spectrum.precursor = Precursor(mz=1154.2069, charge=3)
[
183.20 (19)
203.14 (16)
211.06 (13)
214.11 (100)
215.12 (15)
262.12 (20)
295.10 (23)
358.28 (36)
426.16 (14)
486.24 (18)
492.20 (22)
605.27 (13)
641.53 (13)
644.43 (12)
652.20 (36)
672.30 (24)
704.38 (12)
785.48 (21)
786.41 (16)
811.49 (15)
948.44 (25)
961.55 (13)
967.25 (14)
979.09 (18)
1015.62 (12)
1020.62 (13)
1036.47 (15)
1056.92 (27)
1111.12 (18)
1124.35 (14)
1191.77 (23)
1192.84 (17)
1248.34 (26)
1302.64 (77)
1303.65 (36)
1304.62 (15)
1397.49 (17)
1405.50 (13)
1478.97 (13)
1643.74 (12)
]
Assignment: FM(ox)PIM(ox)QWLYFDALEC(nem)LPEDKEVLTEDK
Assignment confidence: 99%
Modifications: oxidation on M2, oxidation on M5 and N-ethylmaleimide on C15 | Theoretical neutral mass: 3459.5965 Da | Backbone bonds with an ion: 14 of 26 | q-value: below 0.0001 | Protein: Ubiquitin-like modifier-activating enzyme 1 (UBA1, P22314)
Fragment matches: 262.12 y2 | 492.20 y4 | 605.27 y5 | 704.38 y6 | 961.55 y8 | 1302.64 y11 | 1643.74 y13 | 979.09 y16^2+ | 1036.47 y17^2+ | 1191.77 y19^2+ | 1248.34 y20^2+ | 1405.50 y22^2+ | 1478.97 y23^2+ | 295.10 b2 | 652.20 b5 | 948.44 b7-H2O | 1303.65 y11 isotope

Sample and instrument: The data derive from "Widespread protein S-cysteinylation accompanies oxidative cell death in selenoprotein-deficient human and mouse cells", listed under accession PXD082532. Organisms in this study: Homo sapiens and Mus musculus. Conditions of this sample: extract: in-gel tryptic digest. Digestion enzyme: trypsin. Instrument and fragmentation method: Orbitrap Fusion Lumos, HCD. The fragment scans are low resolution (about ±0.5 m/z).